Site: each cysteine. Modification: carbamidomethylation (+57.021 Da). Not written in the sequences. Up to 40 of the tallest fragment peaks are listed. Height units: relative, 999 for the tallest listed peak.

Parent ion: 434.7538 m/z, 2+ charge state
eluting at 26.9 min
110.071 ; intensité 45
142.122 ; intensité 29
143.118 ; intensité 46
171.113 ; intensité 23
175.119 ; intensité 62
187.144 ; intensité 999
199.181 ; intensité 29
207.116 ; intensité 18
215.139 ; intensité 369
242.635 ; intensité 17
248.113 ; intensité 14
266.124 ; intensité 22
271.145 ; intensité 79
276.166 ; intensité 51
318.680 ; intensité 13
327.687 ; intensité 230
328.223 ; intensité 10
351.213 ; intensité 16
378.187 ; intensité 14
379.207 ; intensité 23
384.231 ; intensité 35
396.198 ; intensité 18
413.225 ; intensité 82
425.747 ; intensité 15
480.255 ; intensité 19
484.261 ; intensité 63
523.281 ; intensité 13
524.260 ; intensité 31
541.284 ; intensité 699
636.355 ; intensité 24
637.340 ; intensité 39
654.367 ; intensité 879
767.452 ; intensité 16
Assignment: TLLGAHTR, probability 0.99
Modifications: none
Precursor mass error: +0.5 ppm
Cleavages seen: 7 of 7
From protein: Nuclear receptor subfamily 1 group I member 3 (NR1I3, Q14994)
Species: Homo sapiens
Measured neutral mass: 867.493 Da
Residues the ladder does not order: none
Interpreted peaks:
175.119,y1
276.166,y2
413.225,y3
484.261,y4
242.635,y4^2+
541.284,y5
271.145,y5^2+
654.367,y6
327.687,y6^2+
767.452,y7
384.231,y7^2+
215.139,b2
328.223,b3
396.198,y3-NH3
524.260,y5-NH3
636.355,y6-H2O
637.340,y6-NH3
318.680,y6-H2O^2+
187.144,a2
425.747,precursor-H2O^2+
143.118,int LG-CO
171.113,int LG
266.124,int GAH
379.207,int LGAH
110.071,H immonium

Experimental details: This sample is of Homo sapiens origin. The peptides come from proteins digested with trypsin. The method of fragmentation was HCD.